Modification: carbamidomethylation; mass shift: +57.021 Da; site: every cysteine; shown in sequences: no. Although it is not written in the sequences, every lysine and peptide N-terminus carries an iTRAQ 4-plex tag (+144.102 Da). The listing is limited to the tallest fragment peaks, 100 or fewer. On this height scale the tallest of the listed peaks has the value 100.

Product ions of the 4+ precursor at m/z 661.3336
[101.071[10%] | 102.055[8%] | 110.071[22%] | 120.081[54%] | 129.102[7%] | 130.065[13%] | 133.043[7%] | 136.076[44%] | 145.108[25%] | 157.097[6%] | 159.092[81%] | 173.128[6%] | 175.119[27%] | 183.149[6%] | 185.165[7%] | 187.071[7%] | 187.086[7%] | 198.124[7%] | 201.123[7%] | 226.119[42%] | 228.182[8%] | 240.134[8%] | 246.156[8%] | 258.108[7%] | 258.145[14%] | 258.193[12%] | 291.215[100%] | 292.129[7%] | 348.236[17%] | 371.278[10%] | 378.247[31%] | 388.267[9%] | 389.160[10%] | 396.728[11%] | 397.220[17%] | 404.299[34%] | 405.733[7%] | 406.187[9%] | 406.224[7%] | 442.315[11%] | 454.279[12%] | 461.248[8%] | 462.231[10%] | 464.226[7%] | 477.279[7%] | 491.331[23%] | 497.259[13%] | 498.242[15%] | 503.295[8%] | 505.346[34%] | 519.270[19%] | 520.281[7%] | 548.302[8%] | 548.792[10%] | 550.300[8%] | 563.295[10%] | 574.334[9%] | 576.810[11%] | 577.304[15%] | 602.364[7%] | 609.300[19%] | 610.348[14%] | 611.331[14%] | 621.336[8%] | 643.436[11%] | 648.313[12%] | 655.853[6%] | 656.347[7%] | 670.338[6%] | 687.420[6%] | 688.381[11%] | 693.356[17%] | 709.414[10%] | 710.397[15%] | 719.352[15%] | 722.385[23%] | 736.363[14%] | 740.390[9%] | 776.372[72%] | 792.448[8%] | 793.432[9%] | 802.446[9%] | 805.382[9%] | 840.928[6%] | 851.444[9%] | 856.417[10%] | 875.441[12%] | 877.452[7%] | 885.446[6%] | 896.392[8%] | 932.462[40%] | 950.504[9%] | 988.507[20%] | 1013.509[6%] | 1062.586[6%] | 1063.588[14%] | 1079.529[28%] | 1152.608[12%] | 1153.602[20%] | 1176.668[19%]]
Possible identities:
1. TNHLVTVEGGWPQFGVGAEICAR [0.99]
Theoretical neutral mass: 2641.3193 Da | Precursor mass error: -5.3 ppm | Intensity explained: 38% | Bond coverage: 16 of 22 | Source protein: Pyruvate dehydrogenase E1 component subunit beta, mitochondrial (Pdhb, Q9D051) | Location: 286-308 | Stretches of unproven order: N2-H3, V7-G9, W11-Q13, C21-A22
Explained peaks:
101.071  Q immonium
102.055  E immonium
110.071  H immonium
120.081  F immonium
133.043  C(cam) immonium
145.108  tag ion
159.092  W immonium
175.119  y1
246.156  b1
258.108  int. GAE
389.160  y3-NH3
396.728  b6-H2O++
397.220  b6-NH3++
405.733  b6++
406.187  y3
497.259  b3
519.270  y4
548.302  b9++
576.810  b10++
610.348  b4
648.313  y5
709.414  b5
719.352  y6
776.372  y7
792.448  b6-H2O
793.432  b6-NH3
875.441  y8
932.462  y9
1079.529  y10
1152.608  b10

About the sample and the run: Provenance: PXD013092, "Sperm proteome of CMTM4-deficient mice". The sample comes from Mus musculus. Conditions of this sample: material: sperm; itraq mix: Cmtm4 knockout and wild type. enzyme=trypsin. Note that the instrument was Q Exactive.